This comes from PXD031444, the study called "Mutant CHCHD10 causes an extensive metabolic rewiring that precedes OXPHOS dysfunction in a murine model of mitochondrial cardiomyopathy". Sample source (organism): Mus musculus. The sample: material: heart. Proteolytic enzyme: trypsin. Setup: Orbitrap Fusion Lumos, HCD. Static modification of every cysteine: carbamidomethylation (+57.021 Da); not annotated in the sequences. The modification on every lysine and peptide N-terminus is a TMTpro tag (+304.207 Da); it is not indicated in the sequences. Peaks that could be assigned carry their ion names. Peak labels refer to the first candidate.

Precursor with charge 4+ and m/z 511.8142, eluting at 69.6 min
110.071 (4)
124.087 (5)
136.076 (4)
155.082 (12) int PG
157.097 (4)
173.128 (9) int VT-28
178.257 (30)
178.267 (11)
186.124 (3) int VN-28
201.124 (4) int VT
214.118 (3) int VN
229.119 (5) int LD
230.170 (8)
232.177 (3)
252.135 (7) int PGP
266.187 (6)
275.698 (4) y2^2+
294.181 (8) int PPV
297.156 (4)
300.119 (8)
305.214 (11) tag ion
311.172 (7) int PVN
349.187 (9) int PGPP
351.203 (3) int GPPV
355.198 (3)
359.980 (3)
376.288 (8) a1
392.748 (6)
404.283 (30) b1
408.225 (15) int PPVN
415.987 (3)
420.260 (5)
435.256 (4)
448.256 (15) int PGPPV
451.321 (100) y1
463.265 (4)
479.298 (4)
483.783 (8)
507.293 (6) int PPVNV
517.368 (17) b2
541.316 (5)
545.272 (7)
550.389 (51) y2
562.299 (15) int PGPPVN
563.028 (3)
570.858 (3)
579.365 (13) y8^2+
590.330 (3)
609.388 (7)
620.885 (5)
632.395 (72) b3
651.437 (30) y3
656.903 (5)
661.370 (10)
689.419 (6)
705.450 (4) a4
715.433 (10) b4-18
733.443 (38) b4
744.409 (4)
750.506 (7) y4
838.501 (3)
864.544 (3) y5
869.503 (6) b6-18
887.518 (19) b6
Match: VLDTPGPPVNVTVK (confident, 99%)
Monoisotopic mass: 2043.2225 Da
Precursor mass error: +2.5 ppm
Explained intensity: 74%
Cleavages seen: 10 of 13
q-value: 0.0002
From protein: Titin (Ttn, A2ASS6)
Position in protein: 21572-21585
Protein's organism: Mus musculus
Precursor neutral mass: 2043.228 Da
Order taken from the database: P5-G6, P7-V9